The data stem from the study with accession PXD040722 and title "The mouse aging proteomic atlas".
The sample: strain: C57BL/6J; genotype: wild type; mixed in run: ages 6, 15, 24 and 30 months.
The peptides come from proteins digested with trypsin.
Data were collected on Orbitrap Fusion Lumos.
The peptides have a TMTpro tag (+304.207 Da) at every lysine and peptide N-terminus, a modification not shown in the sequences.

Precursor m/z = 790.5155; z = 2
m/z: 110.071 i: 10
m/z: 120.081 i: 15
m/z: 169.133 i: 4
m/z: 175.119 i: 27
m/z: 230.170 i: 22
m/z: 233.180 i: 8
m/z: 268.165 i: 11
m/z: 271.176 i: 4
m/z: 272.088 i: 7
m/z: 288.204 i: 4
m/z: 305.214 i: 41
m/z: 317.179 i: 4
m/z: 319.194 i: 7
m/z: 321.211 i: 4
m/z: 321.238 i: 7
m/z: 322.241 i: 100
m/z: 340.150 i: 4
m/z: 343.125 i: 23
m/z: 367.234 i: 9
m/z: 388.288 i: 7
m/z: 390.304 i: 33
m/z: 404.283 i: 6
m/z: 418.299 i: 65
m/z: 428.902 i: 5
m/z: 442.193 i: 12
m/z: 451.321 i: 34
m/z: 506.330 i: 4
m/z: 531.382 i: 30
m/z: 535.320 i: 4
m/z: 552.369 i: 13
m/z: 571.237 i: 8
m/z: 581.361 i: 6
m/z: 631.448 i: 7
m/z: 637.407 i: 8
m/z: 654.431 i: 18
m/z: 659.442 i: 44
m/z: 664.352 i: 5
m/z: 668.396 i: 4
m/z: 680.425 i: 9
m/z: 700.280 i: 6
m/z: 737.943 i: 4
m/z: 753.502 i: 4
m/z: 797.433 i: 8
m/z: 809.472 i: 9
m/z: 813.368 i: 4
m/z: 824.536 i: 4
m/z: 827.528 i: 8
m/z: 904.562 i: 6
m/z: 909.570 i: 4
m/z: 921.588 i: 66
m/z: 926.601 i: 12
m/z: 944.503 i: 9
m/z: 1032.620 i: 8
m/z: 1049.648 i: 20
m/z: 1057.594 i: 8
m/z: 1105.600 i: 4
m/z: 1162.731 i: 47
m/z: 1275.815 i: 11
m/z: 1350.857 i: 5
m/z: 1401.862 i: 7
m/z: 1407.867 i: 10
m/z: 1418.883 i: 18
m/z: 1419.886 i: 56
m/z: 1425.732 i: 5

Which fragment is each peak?
175.119: y1+
268.165: internal PAV
271.176: y2-NH3+
288.204: y2+
305.214: cleaved tag
367.234: internal AVPV
390.304: a1+
418.299: b1+
531.382: b2+
631.448: a3+
637.407: y6-NH3+
654.431: y6+
659.442: b3+
753.502: y7+
824.536: y8+
827.528: b5+
904.562: y9-NH3+
909.570: b6-NH3+
921.588: y9+
926.601: b6+
1032.620: y10-NH3+
1049.648: y10+
1162.731: y11+

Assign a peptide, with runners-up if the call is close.
1. ILQPAVPVAVLR (prob. 99%)

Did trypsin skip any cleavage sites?
No site was missed.